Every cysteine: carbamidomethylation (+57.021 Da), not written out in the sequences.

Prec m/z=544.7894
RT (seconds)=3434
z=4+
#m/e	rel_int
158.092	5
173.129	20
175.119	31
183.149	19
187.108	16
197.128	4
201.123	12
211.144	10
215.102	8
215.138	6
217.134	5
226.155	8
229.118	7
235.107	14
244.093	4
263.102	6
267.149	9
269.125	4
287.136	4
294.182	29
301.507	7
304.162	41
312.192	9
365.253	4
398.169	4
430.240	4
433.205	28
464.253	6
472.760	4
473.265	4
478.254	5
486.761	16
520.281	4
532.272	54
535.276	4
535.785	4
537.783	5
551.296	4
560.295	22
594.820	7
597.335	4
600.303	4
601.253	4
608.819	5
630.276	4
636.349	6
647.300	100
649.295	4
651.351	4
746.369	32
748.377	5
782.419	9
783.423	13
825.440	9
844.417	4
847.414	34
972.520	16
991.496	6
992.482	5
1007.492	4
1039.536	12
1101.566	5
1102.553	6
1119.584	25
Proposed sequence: KPKENLDFFPLTVDVEER
Certainty: 0.50
Also possible: KPKDQLDFFPLTVDVEER [0.50]
The evidence is split between these peptides.
Observed mass: 2175.128 Da
Assigned peaks for the leading candidate:
ion	m/z
y1-17	158.092
int. TV-28	173.129
y1	175.119
int. PL-28	183.149
int. VD-28	187.108
int. LT-18	197.128
int. TV	201.123
int. PL	211.144
int. VD	215.102
int. LT	215.138
b2	226.155
int. LD	229.118
int. DF-28	235.107
int. EN	244.093
int. DF	263.102
y2-17	287.136
int. PLT-18	294.182
y2	304.162
int. PLT	312.192
y3	433.205
b8^2+	486.761
y4	532.272
b9-18^2+	551.296
b9^2+	560.295
b5	597.335
b10-17^2+	600.303
b10^2+	608.819
y5-17	630.276
y5	647.300
y6	746.369
b7	825.440
y7	847.414
b8	972.520
y9-18	1039.536
b9-18	1101.566
b9-17	1102.553
b9	1119.584

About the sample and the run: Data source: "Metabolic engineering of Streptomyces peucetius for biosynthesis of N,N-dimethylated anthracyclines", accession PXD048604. Organism of origin: Streptomyces peucetius subsp. caesius. Proteins were digested with trypsin. Instrument used: Q Exactive HF. Fragmentation used: HCD.